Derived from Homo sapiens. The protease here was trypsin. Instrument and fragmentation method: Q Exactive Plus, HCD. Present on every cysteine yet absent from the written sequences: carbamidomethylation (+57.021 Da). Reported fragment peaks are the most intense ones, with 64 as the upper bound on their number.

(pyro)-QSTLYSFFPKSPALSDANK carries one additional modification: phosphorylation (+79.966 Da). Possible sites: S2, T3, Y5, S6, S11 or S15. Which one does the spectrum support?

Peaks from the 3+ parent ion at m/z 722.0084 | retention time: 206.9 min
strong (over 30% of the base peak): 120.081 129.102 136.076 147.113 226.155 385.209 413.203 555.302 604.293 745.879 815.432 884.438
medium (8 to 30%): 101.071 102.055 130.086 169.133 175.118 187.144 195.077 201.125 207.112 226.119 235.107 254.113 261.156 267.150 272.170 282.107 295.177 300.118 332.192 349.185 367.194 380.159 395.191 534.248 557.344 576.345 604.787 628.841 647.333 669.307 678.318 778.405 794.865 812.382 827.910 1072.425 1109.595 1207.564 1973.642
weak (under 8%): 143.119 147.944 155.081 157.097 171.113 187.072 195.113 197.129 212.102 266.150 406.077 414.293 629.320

Judged by y5 at 534.248, y6 at 647.333 and y8 at 815.432, the fit is to S11 and not to S15. A modification at S11 accounts for y11++ at 604.293 and y11 at 1207.564, whereas one at S6 does not. y11++ at 604.293, y14++ at 794.865 and y11 at 1207.564: consistent with S11, not with Y5. The residue carrying it is S11: (pyro)-QSTLYSFFPKS(ph)PALSDANK.

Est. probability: 99%
Ions assigned: 101.071 immonium Q, 120.081 immonium F, 129.102 y1-H2O, 130.086 y1-NH3, 136.076 immonium Y, 147.113 y1, 187.072 int DA, 201.125 int LS, 207.112 int SF-CO, 226.155 int PK, 235.107 int SF, 261.156 y2, 282.107 b3-H2O, 300.118 b3, 332.192 y3, 385.209 a4, 395.191 b4-H2O, 413.203 b4, 534.248 y5, 555.302 y11-H3PO4++, 604.293 y11++, 628.841 y12-H3PO4++, 629.320 y6-H2O, 647.333 y6, 669.307 y12-NH3++, 745.879 y14-H3PO4++, 794.865 y14++, 815.432 y8, 884.438 y9-H3PO4, 1109.595 y11-H3PO4, 1207.564 y11